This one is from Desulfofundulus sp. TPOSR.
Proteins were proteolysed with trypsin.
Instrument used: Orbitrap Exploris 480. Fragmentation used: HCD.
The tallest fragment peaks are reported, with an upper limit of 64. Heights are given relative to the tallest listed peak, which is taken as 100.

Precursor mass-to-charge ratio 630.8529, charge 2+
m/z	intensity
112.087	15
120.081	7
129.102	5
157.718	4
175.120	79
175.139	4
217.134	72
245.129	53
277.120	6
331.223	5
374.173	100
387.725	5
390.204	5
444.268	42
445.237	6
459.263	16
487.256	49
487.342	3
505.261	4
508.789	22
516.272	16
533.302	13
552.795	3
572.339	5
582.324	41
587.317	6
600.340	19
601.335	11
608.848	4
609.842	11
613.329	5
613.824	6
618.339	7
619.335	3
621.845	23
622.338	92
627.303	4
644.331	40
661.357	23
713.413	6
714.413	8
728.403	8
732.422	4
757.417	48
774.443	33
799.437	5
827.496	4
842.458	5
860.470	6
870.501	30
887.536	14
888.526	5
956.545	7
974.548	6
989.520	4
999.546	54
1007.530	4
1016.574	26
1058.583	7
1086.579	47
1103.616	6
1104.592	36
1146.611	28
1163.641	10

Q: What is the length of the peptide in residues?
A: Peptide length = 10 residues.

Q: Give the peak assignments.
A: 175.12: y(1); 331.22: y(2); 533.30: y(4); 661.36: y(5); 774.44: y(6); 387.73: y(6)^2; 887.54: y(7); 444.27: y(7)^2; 1016.57: y(8); 508.79: y(8)^2; 1163.64: y(9); 582.32: y(9)^2; 245.13: b(2); 374.17: b(3); 487.26: b(4); 600.34: b(5); 728.40: b(6); 799.44: b(7); 1086.58: b(9); 445.24: y(3)-NH3; 516.27: y(4)-NH3; 644.33: y(5)-NH3; 757.42: y(6)-NH3; 870.50: y(7)-NH3; 999.55: y(8)-NH3; 1146.61: y(9)-NH3; 217.13: a(2); 459.26: a(4); 1058.58: a(9); 621.85: p-H2O^2; 622.34: p-NH3^2; 277.12: FE internal; 390.20: FEI internal; 112.09: imm. R-NH3; 120.08: imm. F

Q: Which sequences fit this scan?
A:
#1 PFEIIQAMRR - 99%

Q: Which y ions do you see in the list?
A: y1, y2, y4, y5, y6, y7, y8 and y9.

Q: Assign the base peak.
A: m/z 374.173 is b(3): the first 3 residues (PFE), charge 1+.

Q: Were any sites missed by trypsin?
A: Yes; the enzyme missed 1, after R9.

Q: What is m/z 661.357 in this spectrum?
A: Peak m/z 661.357 -> y(5): the last 5 residues (QAMRR), charge 1+.